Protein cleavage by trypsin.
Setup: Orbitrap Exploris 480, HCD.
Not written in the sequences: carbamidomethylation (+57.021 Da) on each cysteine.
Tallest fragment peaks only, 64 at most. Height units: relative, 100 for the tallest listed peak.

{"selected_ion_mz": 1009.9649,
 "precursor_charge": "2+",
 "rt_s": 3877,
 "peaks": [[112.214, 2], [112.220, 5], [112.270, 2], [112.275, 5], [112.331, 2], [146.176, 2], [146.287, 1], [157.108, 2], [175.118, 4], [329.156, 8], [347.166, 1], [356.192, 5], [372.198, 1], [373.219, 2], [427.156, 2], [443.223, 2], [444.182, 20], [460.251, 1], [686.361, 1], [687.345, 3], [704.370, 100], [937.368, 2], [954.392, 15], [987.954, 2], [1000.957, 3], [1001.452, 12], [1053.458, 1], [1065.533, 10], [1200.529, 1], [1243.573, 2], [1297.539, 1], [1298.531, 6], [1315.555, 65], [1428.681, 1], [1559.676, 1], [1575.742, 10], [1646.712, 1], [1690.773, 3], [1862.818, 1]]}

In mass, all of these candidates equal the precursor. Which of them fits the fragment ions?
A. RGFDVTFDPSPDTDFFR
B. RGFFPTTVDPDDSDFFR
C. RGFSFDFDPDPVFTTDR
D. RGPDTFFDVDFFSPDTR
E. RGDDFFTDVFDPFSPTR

E
For the b and y ions, the match counts are 2 for A, 2 for B, 2 for C, 2 for D and 17 for E.

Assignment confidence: firm
Marked peaks:
y1-H2O: 157.108
y1: 175.118
b3: 329.156
y3-NH3: 356.192
y3: 373.219
b4-NH3: 427.156
y4-NH3: 443.223
b4: 444.182
y4: 460.251
y6-H2O: 686.361
y6-NH3: 687.345
y6: 704.370
b8-NH3: 937.368
b8: 954.392
precursor-H2O(2+): 1000.957
precursor-NH3(2+): 1001.452
b9: 1053.458
y9: 1065.533
b10: 1200.529
b11-H2O: 1297.539
b11-NH3: 1298.531
b11: 1315.555
y12: 1428.681
b13: 1559.676
y13: 1575.742
b14: 1646.712
y14: 1690.773
y16: 1862.818